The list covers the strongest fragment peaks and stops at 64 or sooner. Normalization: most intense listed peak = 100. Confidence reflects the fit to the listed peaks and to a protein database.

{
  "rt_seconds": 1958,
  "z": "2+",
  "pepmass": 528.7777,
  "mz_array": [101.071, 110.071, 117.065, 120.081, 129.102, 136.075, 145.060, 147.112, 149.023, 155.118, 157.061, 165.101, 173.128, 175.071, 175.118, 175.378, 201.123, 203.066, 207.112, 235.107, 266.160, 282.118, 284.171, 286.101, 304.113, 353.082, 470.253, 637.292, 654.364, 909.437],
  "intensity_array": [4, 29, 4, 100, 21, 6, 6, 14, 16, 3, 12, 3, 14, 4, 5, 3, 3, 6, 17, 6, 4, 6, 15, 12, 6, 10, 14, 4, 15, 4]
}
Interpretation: SDTVALWHK
Reliability: 99%
Calculated monoisotopic mass: 1055.5400 Da
Intensity explained: 38%
Bond coverage: 6 of 8
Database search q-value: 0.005
Stretches of unproven order: S1-D2, A5-L6
Peaks accounted for:
| m/z | ion |
|---|---|
| 147.112 | y1 |
| 284.171 | y2 |
| 470.253 | y3 |
| 654.364 | y5 |
| 203.066 | b2 |
| 304.113 | b3 |
| 129.102 | y1-18 |
| 266.160 | y2-18 |
| 286.101 | b3-18 |
| 175.071 | a2 |
| 110.071 | imm. H |

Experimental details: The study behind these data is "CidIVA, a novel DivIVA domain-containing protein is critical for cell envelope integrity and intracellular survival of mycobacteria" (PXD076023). Conditions of this sample: organism: Mycobacterium smegmatis; material: cell lysate immunoprecipitate; treatment: anti-FLAG pull-down; time: 12 h growth. The digestion used trypsin. The instrument was orbitrap, and the fragmentation method was HCD.